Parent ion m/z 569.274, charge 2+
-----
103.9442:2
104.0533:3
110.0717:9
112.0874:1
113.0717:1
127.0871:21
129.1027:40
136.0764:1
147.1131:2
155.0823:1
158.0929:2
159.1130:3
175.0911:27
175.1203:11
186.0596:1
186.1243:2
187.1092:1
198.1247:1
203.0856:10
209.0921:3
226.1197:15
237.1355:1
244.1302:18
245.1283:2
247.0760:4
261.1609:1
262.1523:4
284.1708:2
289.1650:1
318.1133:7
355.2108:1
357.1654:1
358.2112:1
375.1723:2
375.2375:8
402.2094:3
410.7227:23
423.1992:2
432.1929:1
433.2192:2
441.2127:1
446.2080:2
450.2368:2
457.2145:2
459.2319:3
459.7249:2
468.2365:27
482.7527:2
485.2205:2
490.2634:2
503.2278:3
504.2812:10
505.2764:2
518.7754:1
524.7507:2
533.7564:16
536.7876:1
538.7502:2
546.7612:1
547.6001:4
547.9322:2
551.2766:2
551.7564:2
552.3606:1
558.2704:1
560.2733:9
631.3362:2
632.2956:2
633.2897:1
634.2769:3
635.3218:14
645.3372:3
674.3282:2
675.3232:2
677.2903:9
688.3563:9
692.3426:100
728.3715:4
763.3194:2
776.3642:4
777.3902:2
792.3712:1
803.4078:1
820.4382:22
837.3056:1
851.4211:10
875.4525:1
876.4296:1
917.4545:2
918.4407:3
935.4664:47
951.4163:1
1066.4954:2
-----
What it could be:
1) AMDKGMELSR, probability 0.99
Molecular formula: C45H80N14O16S2
Share of listed intensity explained: 67%
Bond coverage: 9 of 9
Protein match: Methyl-accepting chemotaxis protein (DVU_1975, Q72AL7)
Species: Nitratidesulfovibrio vulgaris
Order not shown by the fragments: none
Fragment assignments:
692.3426 → y6
935.4664 → y8
175.0911 → a2
468.2365 → y8++
410.7227 → y7++
820.4382 → y7
244.1302 → int. DK
533.7564 → y9++
635.3218 → y5
175.1203 → y1
203.0856 → b2
504.2812 → y4
560.2733 → precursor-H2O++
375.2375 → y3
318.1133 → b3
247.0760 → int. MD
262.1523 → y2
402.2094 → y7-NH3++
104.0533 → immonium M
634.2769 → b6
459.2319 → y8-H2O++
918.4407 → y8-NH3
503.2278 → b5
459.7249 → y8-NH3++
375.1723 → int. MDK
245.1283 → y2-NH3
485.2205 → b5-H2O
917.4545 → y8-H2O
158.0929 → y1-NH3
674.3282 → y6-H2O
186.1243 → int. KG
763.3194 → b7
524.7507 → y9-H2O++
446.2080 → b4
358.2112 → y3-NH3
112.0874 → immonium R-NH3
432.1929 → int. MDKG
803.4078 → y7-NH3

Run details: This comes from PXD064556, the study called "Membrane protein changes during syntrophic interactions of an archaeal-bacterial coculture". Species in the dataset: Nitratidesulfovibrio vulgaris str. Hildenborough and Methanococcus maripaludis S2. Experimental condition: material: whole cells; medium: CCMA medium, anaerobic, 37 °C; time: stationary phase. The sample was digested using trypsin. Fragment spectra were generated by HCD and measured on Orbitrap Exploris 480.